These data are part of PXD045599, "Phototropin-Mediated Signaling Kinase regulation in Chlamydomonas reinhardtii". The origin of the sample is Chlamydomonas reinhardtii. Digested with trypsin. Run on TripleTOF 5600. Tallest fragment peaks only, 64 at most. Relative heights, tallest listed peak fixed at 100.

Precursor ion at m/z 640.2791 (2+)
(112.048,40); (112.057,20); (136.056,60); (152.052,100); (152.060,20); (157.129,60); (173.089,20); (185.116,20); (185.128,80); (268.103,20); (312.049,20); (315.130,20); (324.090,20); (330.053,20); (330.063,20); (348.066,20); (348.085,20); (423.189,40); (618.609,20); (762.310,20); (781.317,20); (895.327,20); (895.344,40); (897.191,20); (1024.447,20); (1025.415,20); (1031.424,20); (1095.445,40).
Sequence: ALAENENDM(ox)EK, probability 90%
Molecular formula: C50H82N14O23S
Theoretical neutral mass: 1278.5398 Da
Precursor error: +3.0 ppm
Matched intensity: 23%
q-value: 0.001
Observed mass: 1278.544 Da
Ions assigned: y3 = 423.189, y7 = 895.344, b2 = 185.128, y9-CH4SO = 1031.424, AEN internal = 315.130